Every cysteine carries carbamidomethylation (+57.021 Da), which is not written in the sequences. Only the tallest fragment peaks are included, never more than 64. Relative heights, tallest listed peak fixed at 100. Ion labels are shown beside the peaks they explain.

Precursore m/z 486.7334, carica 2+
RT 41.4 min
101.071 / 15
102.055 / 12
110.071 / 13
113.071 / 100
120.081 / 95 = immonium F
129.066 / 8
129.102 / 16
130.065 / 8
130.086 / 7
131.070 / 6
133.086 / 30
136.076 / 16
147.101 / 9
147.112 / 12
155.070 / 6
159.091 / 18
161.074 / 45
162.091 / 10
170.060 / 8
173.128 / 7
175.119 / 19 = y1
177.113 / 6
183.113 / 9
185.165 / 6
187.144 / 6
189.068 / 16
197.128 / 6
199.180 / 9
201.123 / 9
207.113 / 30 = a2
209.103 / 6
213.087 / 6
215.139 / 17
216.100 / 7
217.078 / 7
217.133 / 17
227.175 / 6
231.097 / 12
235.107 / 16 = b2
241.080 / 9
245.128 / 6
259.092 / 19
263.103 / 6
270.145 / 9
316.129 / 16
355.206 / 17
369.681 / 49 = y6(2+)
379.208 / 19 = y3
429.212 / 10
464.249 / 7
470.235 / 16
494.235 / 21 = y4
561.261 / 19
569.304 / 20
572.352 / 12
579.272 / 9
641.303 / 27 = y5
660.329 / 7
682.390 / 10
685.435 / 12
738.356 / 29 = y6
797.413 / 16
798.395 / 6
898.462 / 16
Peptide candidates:
  FSPFDGFR [0.99]
Theoretical neutral mass: 971.4501 Da | Share of listed intensity explained: 29% | Cleavages seen: 5 of 7 | Neutral mass: 971.452 Da | Order not shown by the fragments: F1-S2, G6-F7

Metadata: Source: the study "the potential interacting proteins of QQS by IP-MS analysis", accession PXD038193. The sample derives from Arabidopsis thaliana. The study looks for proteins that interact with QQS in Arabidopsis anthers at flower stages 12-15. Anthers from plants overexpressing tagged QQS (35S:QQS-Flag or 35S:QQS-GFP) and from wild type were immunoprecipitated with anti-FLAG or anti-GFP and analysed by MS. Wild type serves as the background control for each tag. Conditions of this sample: material: anthers; time: flower stage 12-15; genotype: wild type; extract: anti-FLAG immunoprecipitation. Digested with trypsin. Instrument: LTQ; fragmentation: HCD.